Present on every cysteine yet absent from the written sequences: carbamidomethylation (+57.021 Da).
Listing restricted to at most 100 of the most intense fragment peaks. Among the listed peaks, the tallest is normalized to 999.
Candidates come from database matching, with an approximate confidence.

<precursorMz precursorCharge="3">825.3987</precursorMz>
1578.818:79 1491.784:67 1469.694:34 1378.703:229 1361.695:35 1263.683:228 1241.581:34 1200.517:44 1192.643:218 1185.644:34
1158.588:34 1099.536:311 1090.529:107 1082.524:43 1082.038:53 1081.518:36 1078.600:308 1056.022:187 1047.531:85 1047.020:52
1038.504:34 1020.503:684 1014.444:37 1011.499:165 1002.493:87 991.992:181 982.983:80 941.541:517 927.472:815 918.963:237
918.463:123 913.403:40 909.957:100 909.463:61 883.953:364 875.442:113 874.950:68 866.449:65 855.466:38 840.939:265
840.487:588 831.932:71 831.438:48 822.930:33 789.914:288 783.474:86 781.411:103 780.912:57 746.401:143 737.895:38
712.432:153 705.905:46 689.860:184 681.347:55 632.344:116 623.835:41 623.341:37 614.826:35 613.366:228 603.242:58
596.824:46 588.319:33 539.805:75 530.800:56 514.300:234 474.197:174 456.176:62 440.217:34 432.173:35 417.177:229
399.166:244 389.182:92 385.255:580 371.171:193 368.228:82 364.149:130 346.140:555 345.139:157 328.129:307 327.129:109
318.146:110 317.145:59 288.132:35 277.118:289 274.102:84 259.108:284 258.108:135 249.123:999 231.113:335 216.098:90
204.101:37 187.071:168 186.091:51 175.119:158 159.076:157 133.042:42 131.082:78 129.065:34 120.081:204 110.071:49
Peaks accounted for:
| m/z | ion |
|---|---|
| 175.12 | y1 +R |
| 385.26 | y3 +PL |
| 514.30 | y4 +E |
| 613.37 | y5 +V |
| 712.43 | y6 +V |
| 783.47 | y7 +A |
| 840.49 | y8 +G |
| 941.54 | y9 +T |
| 1078.60 | y10 +H |
| 539.81 | y10++ |
| 1192.64 | y11 +N |
| 596.82 | y11++ |
| 1263.68 | y12 +A |
| 632.34 | y12++ |
| 1378.70 | y13 +D |
| 689.86 | y13++ |
| 1491.78 | y14 +L |
| 746.40 | y14++ |
| 1578.82 | y15 +S |
| 789.91 | y15++ |
| 883.95 | y17++ +ST |
| 927.47 | y18++ +S |
| 991.99 | y19++ +E |
| 1020.50 | y20++ +G |
| 1056.02 | y21++ +A |
| 1099.54 | y22++ +S |
| 277.12 | b2 +EF |
| 364.15 | b3 +S |
| 368.23 | y3-NH3 |
| 530.80 | y10-H2O++ |
| 623.34 | y12-H2O++ |
| 623.84 | y12-NH3++ |
| 681.35 | y13-NH3++ |
| 780.91 | y15-H2O++ |
| 831.44 | y16-H2O++ |
| 831.93 | y16-NH3++ |
| 874.95 | y17-H2O++ |
| 875.44 | y17-NH3++ |
| 918.46 | y18-H2O++ |
| 918.96 | y18-NH3++ |
| 982.98 | y19-H2O++ |
| 1011.50 | y20-H2O++ |
| 1047.02 | y21-H2O++ |
| 1090.53 | y22-H2O++ |
| 259.11 | b2-H2O |
| 346.14 | b3-H2O |
| 417.18 | b4-H2O |
| 474.20 | b5-H2O |
| 603.24 | b6-H2O |
| 249.12 | a2 |
| 129.07 | int(AG) |
| 131.08 | int(SA-CO) |
| 159.08 | int(SA) |
| 187.07 | int(GE) |
| 216.10 | int(SAG) |
| 258.11 | int(AGE) |
| 274.10 | int(GES) |
| 345.14 | int(SAGE) |
| 110.07 | immonium H |
| 120.08 | immonium F |
| 781.41 | y15-H2O++ M+1 |
| 1047.53 | y21-H2O++ M+1 |
Matches: {"EFSAGESSTSLDANHTGAVVEPLR": "99%"}
Modified residues: none; Theoretical neutral mass: 2473.1721 Da; Error: +0.9 ppm; Matched intensity: 81%; Cleavages seen: 20 of 23; Measured neutral mass: 2473.174 Da; Order not shown by the fragments: E1-F2, S8-T9, P22-L23

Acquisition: Sample details: run type: standard. Fragmentation used: HCD. No biological sample was used; the peptides were synthesised.